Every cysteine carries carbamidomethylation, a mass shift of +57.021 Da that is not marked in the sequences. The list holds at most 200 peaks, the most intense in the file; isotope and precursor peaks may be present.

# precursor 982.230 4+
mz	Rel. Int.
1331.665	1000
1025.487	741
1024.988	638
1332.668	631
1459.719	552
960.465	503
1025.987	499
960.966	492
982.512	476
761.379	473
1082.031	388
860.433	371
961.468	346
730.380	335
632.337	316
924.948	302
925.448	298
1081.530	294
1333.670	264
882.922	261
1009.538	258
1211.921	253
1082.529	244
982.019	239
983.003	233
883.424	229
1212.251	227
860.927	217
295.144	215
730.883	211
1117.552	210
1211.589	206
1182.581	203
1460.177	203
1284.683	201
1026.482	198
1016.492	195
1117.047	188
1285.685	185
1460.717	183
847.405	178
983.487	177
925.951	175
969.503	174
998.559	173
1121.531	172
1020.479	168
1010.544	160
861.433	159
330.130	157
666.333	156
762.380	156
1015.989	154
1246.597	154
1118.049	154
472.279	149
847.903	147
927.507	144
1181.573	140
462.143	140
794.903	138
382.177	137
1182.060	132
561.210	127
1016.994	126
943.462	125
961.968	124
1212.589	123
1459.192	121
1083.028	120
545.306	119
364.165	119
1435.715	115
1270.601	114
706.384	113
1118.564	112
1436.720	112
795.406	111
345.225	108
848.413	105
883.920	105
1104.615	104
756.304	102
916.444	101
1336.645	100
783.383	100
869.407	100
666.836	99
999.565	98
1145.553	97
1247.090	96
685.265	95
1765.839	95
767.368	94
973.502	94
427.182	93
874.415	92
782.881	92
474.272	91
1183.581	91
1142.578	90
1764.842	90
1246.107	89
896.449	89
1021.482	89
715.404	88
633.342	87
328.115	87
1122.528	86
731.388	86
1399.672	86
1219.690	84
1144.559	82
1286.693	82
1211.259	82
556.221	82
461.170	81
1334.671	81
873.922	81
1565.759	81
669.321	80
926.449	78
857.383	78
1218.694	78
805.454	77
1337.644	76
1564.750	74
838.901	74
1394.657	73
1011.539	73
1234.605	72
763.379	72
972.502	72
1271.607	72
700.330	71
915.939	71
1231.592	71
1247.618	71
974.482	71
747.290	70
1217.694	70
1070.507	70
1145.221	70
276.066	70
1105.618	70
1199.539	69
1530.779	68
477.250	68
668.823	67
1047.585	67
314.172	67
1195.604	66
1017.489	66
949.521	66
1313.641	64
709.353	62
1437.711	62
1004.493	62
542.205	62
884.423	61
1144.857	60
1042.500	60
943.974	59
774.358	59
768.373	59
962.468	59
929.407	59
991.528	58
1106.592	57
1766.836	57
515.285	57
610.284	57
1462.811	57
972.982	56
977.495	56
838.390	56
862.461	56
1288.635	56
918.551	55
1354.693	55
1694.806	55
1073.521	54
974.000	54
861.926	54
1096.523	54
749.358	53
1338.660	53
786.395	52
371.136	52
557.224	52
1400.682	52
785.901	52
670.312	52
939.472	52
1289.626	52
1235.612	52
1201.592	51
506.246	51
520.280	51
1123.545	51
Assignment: FFSIDGTKLPDDVEEAIEAEMEKPLTCVESAELGR
Confidence: 90%
Mods: only the fixed ones | Explained intensity: 68% | Bond coverage: 26 of 34 | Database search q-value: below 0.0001 | Species: Photorhabdus laumondii | Precursor neutral mass: 3924.891 Da | Residues the ladder does not order: G6-K8, E20-M21, C27-V28, L33-R35
Assigned peaks: 345.225 is y3 +LGR, 474.272 is y4 +E, 545.306 is y5 +A, 632.337 is y6 +S, 761.379 is y7 +E, 1020.479 is y9 +CV, 1121.531 is y10 +T, 1234.605 is y11 +L, 1331.665 is y12 +P, 666.333 is y12(2+), 730.380 is y13(2+) +K, 794.903 is y14(2+) +E, 924.948 is y16(2+) +EM, 960.465 is y17(2+) +A, 1024.988 is y18(2+) +E, 1081.530 is y19(2+) +I, 1117.047 is y20(2+) +A, 1181.573 is y21(2+) +E, 1246.107 is y22(2+) +E, 1459.192 is y26(2+), 1144.559 is y31(3+), 1211.259 is y33(3+) +SI, 295.144 is b2 +FF, 382.177 is b3 +S, 610.284 is b5 +ID, 896.449 is b8 +GTK, 1009.538 is b9 +L, 1106.592 is b10 +P, 1336.645 is b12 +DD, 668.823 is b12(2+), 1435.715 is b13 +V, 1564.750 is b14 +E, 782.881 is b14(2+), 847.405 is b15(2+) +E, 1764.842 is b16 +A, 882.922 is b16(2+), 939.472 is b17(2+) +I, 1313.641 is y12-18, 785.901 is y14-18(2+), 915.939 is y16-18(2+), 916.444 is y16-17(2+), 1015.989 is y18-18(2+), 364.165 is b3-18, 477.250 is b4-18, 991.528 is b9-18, 709.353 is b13-18(2+), 774.358 is b14-17(2+), 838.390 is b15-18(2+), 838.901 is b15-17(2+), 873.922 is b16-18(2+), 1394.657 is b25-17(2+), 314.172 is internal EAI, 328.115 is internal PDD, 330.130 is internal DDV, 427.182 is internal PDDV, 461.170 is internal EAEM, 556.221 is internal PDDVE, 685.265 is internal PDDVEE, 700.330 is internal PLTCVE, 557.224 is internal PDDVE 13C, 633.342 is y6 13C, 666.836 is y12(2+) 13C, 669.321 is b12(2+) 13C, 730.883 is y13(2+) 13C, 731.388 is y13(2+) 13C2, 762.380 is y7 13C, 763.379 is y7 13C2, 783.383 is b14(2+) 13C, 786.395 is y14-18(2+) 13C, 795.406 is y14(2+) 13C, 847.903 is b15(2+) 13C, 848.413 is b15(2+) 13C2, 874.415 is b16-18(2+) 13C, 883.424 is b16(2+) 13C, 883.920 is b16(2+) 13C2, 884.423 is b16(2+) 13C3, 925.448 is y16(2+) 13C, 925.951 is y16(2+) 13C2, 926.449 is y16(2+) 13C3, 960.966 is y17(2+) 13C, 961.468 is y17(2+) 13C2, 961.968 is y17(2+) 13C3, 1010.544 is b9 13C, 1011.539 is b9 13C2, 1016.492 is y18-18(2+) 13C, 1016.994 is y18-18(2+) 13C2, 1017.489 is y18-18(2+) 13C3, 1021.482 is y9 13C, 1025.487 is y18(2+) 13C, 1025.987 is y18(2+) 13C2, 1026.482 is y18(2+) 13C3, 1082.031 is y19(2+) 13C, 1082.529 is y19(2+) 13C2, 1083.028 is y19(2+) 13C3, 1117.552 is y20(2+) 13C, 1118.049 is y20(2+) 13C2, 1118.564 is y20(2+) 13C3, 1122.528 is y10 13C, 1123.545 is y10 13C2, 1182.060 is y21(2+) 13C, 1211.589 is y33(3+) 13C, 1211.921 is y33(3+) 13C2, 1212.251 is y33(3+) 13C3, 1235.612 is y11 13C, 1246.597 is y22(2+) 13C, 1247.090 is y22(2+) 13C2, 1332.668 is y12 13C, 1333.670 is y12 13C2, 1334.671 is y12 13C3, 1337.644 is b12 13C, 1338.660 is b12 13C2, 1436.720 is b13 13C, 1437.711 is b13 13C2, 1565.759 is b14 13C, 1765.839 is b16 13C, 1766.836 is b16 13C2

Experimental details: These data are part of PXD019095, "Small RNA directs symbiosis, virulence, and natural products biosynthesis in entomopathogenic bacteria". The sample was sourced from Photorhabdus laumondii. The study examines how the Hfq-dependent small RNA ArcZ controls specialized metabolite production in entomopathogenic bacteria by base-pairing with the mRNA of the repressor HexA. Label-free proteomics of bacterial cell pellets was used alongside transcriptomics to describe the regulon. Cleavage enzyme: trypsin. Instrument used: Q Exactive.